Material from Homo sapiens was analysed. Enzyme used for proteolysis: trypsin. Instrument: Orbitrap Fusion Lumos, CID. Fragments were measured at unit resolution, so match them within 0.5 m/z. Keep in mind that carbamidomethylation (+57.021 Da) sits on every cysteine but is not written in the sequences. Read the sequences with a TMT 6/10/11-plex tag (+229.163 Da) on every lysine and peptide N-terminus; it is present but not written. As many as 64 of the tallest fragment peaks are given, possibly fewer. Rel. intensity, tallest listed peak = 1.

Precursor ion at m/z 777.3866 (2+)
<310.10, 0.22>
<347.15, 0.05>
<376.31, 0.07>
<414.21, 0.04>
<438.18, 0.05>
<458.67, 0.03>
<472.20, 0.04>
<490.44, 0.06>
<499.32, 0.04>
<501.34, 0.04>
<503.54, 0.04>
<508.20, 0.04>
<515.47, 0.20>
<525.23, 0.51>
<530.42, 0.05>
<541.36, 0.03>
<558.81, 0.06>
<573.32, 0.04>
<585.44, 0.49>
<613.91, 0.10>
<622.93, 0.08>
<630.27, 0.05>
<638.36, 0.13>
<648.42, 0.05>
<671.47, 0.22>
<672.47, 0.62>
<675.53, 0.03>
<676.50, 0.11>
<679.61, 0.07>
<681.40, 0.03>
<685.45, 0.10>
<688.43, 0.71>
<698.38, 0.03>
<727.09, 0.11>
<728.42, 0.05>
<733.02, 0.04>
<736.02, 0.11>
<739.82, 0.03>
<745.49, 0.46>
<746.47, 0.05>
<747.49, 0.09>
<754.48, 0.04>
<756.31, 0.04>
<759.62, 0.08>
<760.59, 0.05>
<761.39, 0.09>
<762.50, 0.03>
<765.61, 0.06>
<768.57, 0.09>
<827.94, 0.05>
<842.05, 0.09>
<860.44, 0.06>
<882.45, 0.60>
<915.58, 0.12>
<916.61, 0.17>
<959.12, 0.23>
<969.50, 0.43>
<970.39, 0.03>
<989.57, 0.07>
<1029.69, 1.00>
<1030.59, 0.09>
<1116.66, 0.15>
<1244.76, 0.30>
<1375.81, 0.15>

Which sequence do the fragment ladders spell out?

A neutral mass of 1552.759 Da follows from the precursor at m/z 777.3866 with charge 2+.

With water plus a proton (19.018) as the starting point, the y ladder from the C-terminus reads:
y2 310.10: +291.08 = a gap consistent with C(+57.02) + M, or Q + Y
y3 438.18: +128.08 = Q
y4 525.23: +87.05 = S
y5 638.36: +113.13 = L/I
y7 882.45: +244.09 = a gap consistent with D + E, or F + P, or L/I + M, or M(+15.99) + P
y8 969.50: +87.05 = S
Step from the last y ion to MH+: 584.27 = a gap, not read here

Start at 1.007 (a proton) and follow the b series from the N-terminus:
b2 472.20: +471.19 = a gap consistent with E + L/I, or N + Q, after taking off the terminal +229.16
b3 585.44: +113.24 = L/I
b4 672.47: +87.03 = S
b6 916.61: +244.14 = a gap consistent with D + E, or F + P, or L/I + M, or M(+15.99) + P
b7 1029.69: +113.08 = L/I
b8 1116.66: +86.97 = S
b9 1244.76: +128.10 = Q
b10 1375.81: +131.05 = M
The gap from the last b ion to the whole peptide (MH+, less water) is 159.95, which corresponds to C(+57.02)

What the steps support is {471.19}LS{244.14}LSQMC; they leave the rest open. L stands for leucine or isoleucine, which have the same mass.

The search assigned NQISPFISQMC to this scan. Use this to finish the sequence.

The gap of 471.19 is [+229.1629]-NQ, calculated 471.264.
The gap of 244.14 is PF, calculated 244.121.
Total: 1552.758 Da calculated, 1552.759 Da from the precursor.

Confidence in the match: almost certain, 99%
Fragment assignments:
m/z 310.10: y2
m/z 438.18: y3
m/z 525.23: y4
m/z 638.36: y5
m/z 882.45: y7
m/z 969.50: y8
m/z 472.20: b2
m/z 585.44: b3
m/z 672.47: b4
m/z 916.61: b6
m/z 1029.69: b7
m/z 1116.66: b8
m/z 1244.76: b9
m/z 1375.81: b10
m/z 508.20: y4-NH3
m/z 768.57: precursor-H2O(2+)
m/z 970.39: y8 iso1
m/z 1030.59: b7 iso1